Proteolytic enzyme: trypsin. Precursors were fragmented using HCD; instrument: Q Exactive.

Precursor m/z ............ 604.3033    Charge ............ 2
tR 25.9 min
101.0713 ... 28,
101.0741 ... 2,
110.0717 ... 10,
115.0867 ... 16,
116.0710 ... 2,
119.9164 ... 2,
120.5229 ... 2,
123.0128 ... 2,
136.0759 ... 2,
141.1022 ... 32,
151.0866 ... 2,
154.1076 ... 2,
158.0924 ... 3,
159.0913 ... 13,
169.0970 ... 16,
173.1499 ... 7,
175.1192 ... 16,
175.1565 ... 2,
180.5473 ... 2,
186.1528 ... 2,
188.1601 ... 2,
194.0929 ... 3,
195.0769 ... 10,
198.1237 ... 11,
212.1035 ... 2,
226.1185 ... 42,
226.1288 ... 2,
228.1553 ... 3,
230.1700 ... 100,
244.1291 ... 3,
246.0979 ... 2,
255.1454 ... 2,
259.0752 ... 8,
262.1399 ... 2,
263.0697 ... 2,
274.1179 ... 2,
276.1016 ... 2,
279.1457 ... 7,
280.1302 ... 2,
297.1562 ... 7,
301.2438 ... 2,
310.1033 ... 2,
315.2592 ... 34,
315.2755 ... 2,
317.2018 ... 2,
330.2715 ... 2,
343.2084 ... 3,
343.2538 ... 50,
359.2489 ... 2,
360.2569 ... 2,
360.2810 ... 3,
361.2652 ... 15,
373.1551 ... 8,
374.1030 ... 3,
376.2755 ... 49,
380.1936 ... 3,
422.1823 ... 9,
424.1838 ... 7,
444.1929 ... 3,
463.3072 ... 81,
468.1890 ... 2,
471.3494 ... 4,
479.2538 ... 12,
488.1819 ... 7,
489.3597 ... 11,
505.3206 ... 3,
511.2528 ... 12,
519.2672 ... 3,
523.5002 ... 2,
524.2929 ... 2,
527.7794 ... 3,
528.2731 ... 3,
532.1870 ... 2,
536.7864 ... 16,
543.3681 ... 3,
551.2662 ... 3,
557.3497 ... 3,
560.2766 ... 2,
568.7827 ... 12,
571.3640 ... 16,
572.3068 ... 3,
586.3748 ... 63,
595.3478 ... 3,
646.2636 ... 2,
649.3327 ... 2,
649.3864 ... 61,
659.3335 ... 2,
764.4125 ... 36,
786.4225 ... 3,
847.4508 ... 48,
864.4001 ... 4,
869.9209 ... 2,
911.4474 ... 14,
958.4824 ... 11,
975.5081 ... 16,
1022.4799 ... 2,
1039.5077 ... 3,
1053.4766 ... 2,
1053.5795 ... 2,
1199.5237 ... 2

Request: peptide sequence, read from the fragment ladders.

Given a precursor m/z of 604.3033 and a charge of 2+, the neutral mass equals 1206.592 Da.

We read the y series from the C-terminus, starting from water plus a proton (19.018):
y1 376.2755: +357.2577 = K(+229.16)
y2 463.3072: +87.0317 = S
y3 649.3864: +186.0792 = W
y4 764.4125: +115.0261 = D
y5 911.4474: +147.0349 = M(+15.99)
y6 1039.5077: +128.0603 = Q
From the end of the y ladder to the whole peptide (MH+): 168.09 = a gap (could be A + P, in either order)

The b ions, taken from the N-terminus, build up from a proton (1.007):
b2 169.0970: +168.0897 = a gap (could be A + P, in either order)
b3 297.1562: +128.0592 = Q
b4 444.1929: +147.0367 = M(+15.99)

So far the sequence reads <gap 168.0897>QM[Oxidation]DWSK[TMT6plex], with masses in place of the unread parts.

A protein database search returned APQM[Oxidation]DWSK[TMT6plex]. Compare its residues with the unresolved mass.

168.0897 Da is AP, whose residues add up to 168.090.
The peptide's calculated mass is 1206.591 Da.

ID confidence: 0.99
What each peak is: [(230.1700, "tag ion"), (463.3072, "y2"), (649.3864, "y3"), (376.2755, "y1"), (847.4508, "y5-CH4SO"), (764.4125, "y4"), (141.1022, "a2"), (101.0713, "Imm-Q"), (536.7864, "y7-CH4SO^2"), (169.0970, "b2"), (975.5081, "y6-CH4SO"), (911.4474, "y5"), (159.0913, "Imm-W"), (568.7827, "y7^2"), (511.2528, "y6-H2O^2"), (373.1551, "internal PQM[Oxidation]"), (279.1457, "b3-H2O"), (488.1819, "internal PQM[Oxidation]D"), (297.1562, "b3"), (444.1929, "b4"), (380.1936, "b4-CH4SO"), (1039.5077, "y6"), (572.3068, "parent-CH4SO^2"), (151.0866, "b2-H2O"), (1022.4799, "y6-NH3"), (280.1302, "b3-NH3"), (359.2489, "y1-NH3")]